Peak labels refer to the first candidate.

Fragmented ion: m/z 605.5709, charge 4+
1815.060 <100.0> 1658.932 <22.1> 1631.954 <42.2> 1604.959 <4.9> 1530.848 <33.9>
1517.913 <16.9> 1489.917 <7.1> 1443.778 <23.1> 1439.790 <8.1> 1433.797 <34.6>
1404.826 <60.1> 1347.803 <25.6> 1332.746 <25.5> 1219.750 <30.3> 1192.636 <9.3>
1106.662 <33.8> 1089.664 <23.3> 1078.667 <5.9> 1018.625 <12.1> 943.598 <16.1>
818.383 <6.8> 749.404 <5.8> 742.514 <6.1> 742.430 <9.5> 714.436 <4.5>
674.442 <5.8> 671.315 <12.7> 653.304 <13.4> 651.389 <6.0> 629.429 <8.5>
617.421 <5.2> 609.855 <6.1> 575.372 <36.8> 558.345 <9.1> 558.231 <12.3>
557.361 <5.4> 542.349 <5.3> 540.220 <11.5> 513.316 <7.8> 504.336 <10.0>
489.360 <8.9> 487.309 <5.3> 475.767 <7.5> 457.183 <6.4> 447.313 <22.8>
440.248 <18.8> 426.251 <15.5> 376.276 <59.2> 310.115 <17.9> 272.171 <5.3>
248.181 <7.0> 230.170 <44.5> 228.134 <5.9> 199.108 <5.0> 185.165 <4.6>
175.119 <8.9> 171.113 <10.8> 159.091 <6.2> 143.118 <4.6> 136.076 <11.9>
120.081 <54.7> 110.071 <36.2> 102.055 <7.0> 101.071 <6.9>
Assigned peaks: 102.06 imm(E); 110.07 imm(H); 120.08 imm(F); 175.12 y1+; 230.17 tag ion; 272.17 y2+; 310.12 b3+; 457.18 b4+; 540.22 b5-H2O+; 558.23 b5+; 609.86 y8++; 653.30 b6-H2O+; 671.32 b6+; 742.51 y4+; 818.38 b7+; 1018.63 y6+; 1089.66 y7+; 1332.75 y9+; 1433.80 y10+; 1530.85 y11+
Best hit: DGHFTLFAPTNEAFEK[TMT6plex]LPR
Match confidence: confident
Runners-up: none found
Calculated monoisotopic mass: 2418.2535 Da
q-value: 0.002
Organism: Homo sapiens
Residues the ladder does not order: D1-H3, F14-E15, K16-L17

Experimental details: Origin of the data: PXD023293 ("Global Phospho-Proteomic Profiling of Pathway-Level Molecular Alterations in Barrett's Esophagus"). Sample: Homo sapiens. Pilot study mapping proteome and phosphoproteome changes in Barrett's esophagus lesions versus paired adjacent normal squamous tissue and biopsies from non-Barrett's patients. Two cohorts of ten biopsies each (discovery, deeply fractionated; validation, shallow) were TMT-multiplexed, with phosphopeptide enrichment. Recorded for this sample: material: esophageal biopsy; multiplexed: Barrett's esophagus, paired adjacent normal and non-Barrett's control biopsies. Digested with trypsin. The measurements were made on Q Exactive HF-X. Fragments with a clear isotope pattern were recalculated as singly charged ions.